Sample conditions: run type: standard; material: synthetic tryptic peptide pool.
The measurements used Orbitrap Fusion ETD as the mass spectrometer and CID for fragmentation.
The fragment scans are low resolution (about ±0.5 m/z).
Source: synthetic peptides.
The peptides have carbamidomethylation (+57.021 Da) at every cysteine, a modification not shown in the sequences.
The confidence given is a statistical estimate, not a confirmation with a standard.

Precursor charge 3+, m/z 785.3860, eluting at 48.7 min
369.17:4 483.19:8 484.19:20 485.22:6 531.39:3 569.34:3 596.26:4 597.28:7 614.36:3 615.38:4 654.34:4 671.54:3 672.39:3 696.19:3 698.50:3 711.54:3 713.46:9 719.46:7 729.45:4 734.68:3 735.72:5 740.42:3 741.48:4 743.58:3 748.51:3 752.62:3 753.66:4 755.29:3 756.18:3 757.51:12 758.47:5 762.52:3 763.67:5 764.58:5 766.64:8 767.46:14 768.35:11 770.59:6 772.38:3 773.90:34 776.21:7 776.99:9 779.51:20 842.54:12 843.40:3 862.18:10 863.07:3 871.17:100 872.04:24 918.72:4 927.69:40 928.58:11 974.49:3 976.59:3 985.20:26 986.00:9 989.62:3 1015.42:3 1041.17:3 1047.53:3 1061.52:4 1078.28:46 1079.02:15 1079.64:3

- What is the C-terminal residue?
  The residue is arginine (R).

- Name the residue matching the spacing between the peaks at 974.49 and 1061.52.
  Gap of 87.03 observed, consistent with residue mass 87.03 for serine (S).

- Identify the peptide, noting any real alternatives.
  QAWDLGTNFFLSEDDVVNKR 99%

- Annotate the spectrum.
  y5 at 615.38, y8 at 974.49, y9 at 1061.52, y14++ at 842.54, y15++ at 871.17, y16++ at 927.69, y17++ at 985.20, y18++ at 1078.28, b5 at 614.36, b7 at 772.38, b3-NH3 at 369.17, b4-H2O at 483.19, b4-NH3 at 484.19, b5-H2O at 596.26, b9-H2O at 1015.42, precursor-H2O+++ at 779.51, b4-NH3 M+1 at 485.22

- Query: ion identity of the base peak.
  The ion at m/z 871.17 is y15++, corresponding to the last 15 residues (GTNFFLSEDDVVNKR), charge 2+.